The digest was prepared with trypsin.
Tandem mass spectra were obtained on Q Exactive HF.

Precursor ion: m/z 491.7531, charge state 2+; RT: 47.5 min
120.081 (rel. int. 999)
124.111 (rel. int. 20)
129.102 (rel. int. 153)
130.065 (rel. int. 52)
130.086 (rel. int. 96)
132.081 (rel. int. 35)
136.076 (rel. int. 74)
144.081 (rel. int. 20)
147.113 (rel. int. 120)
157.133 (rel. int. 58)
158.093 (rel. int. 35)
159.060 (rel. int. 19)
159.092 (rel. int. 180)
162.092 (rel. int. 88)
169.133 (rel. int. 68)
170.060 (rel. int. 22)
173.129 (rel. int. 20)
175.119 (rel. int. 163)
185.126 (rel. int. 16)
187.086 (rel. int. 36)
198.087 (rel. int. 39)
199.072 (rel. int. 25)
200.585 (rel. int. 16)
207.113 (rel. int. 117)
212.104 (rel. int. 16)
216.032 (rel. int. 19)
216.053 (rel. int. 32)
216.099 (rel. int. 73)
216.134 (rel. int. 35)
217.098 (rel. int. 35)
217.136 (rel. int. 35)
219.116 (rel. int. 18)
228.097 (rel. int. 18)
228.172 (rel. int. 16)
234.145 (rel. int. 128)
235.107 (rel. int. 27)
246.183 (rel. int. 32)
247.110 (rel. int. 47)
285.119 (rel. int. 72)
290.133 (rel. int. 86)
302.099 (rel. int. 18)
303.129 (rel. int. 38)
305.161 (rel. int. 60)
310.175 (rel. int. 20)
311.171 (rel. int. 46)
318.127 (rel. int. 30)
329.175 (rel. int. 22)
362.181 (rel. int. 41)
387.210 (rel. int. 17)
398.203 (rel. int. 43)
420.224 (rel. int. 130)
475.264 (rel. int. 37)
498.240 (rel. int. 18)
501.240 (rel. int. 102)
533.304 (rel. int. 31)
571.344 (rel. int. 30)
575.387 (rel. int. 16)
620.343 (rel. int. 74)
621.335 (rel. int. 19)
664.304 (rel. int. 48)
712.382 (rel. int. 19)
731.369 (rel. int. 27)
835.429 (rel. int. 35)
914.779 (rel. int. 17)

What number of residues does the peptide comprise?
8 residues.

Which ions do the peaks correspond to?
y1	147.113
y2	234.145
y3	420.224
y4	533.304
y5	620.343
y7	835.429
b2	235.107
y1-18	129.102
y1-17	130.086
y2-18	216.134
y6-17	731.369
b2-18	217.098
a2	207.113
int. SQ-18	198.087
int. SQ	216.099
int. SQS-18	285.119
int. SQS	303.129
F immonium	120.081
W immonium	159.092

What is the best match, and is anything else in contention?
FSQSIWSK
Match probability: 99%

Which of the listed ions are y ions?
y1, y2, y3, y4, y5 and y7.